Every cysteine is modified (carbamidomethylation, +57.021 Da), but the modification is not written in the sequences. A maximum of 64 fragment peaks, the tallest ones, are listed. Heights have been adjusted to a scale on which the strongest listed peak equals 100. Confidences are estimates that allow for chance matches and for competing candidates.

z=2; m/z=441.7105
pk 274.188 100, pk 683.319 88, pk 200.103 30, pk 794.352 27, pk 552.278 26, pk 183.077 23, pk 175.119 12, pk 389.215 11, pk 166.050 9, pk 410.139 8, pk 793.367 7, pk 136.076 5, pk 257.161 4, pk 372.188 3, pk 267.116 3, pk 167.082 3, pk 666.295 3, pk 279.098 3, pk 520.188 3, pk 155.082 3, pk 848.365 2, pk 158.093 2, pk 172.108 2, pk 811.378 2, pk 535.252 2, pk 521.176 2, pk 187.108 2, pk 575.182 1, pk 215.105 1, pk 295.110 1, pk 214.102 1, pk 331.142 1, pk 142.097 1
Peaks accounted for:
  175.119 y1
  274.188 y2
  389.215 y3
  552.278 y4
  683.319 y5
  811.378 y6
  200.103 b2
  331.142 b3
  158.093 y1-17
  257.161 y2-17
  372.188 y3-17
  535.252 y4-17
  666.295 y5-17
  793.367 y6-18
  794.352 y6-17
  183.077 b2-17
  172.108 a2
  187.108 internal DV-28
  215.105 internal DV
  267.116 internal MY-28
  279.098 internal YD
  295.110 internal MY
  410.139 internal MYD
  136.076 Y immonium
ID: AQMYDVR - high, 99%
Elemental formula: C37H59N11O12S
Intensity explained: 94%
Cleavages seen: 6 of 6
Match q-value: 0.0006
Precursor neutral mass: 881.406 Da
Stretches of unproven order: none

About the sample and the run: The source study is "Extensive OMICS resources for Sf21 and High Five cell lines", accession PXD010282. Organisms in this study: Spodoptera frugiperda and Trichoplusia ni. Sample details: strain: High Five; material: cells; extract: tryptic peptides, high pH reversed-phase prefractionated; method: MaxQuant Andromeda peak list, HCD FTMS. Protein cleavage by trypsin. Where isotope peaks gave a fragment's charge, it was converted to its singly charged m/z.